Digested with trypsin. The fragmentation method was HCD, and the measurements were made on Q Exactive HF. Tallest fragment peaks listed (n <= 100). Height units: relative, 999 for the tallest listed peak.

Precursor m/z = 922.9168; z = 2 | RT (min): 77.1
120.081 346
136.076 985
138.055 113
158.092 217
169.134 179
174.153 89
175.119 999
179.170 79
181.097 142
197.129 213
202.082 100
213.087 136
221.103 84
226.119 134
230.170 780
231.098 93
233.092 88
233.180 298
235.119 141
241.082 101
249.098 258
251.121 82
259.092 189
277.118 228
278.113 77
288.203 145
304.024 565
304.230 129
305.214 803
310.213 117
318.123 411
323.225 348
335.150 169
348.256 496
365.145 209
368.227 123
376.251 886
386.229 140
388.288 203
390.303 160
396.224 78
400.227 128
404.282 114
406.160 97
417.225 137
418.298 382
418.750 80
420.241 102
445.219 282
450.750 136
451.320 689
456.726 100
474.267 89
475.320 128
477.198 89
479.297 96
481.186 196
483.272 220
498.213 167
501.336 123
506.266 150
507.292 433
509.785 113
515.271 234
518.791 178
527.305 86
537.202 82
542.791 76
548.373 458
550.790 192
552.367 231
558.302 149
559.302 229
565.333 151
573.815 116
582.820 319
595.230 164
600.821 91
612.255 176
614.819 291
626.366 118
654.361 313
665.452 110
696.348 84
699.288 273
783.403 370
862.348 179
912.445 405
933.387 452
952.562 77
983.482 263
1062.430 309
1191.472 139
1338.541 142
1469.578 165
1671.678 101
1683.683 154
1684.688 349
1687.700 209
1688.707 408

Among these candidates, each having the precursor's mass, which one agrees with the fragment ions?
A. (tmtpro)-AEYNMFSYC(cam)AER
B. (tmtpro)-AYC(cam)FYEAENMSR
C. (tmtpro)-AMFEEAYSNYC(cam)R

C, namely (tmtpro)-AMFEEAYSNYC(cam)R.

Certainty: 99%
Matched peaks: 120.08 -> Imm-F; 136.08 -> Imm-Y; 158.09 -> y1-17; 175.12 -> y1; 305.21 -> tag ion; 318.12 -> y2-17; 335.15 -> y2; 348.26 -> a1; 365.15 -> int YSN; 376.25 -> b1; 406.16 -> int FEE; 477.20 -> int FEEA; 479.30 -> a2; 481.19 -> y3-17; 498.21 -> y3; 507.29 -> b2; 537.20 -> int MFEE; 595.23 -> y4-17; 612.26 -> y4; 626.37 -> a3; 654.36 -> b3; 699.29 -> y5; 783.40 -> b4; 862.35 -> y6; 912.45 -> b5; 933.39 -> y7; 983.48 -> b6; 1062.43 -> y8; 1191.47 -> y9; 1338.54 -> y10; 1469.58 -> y11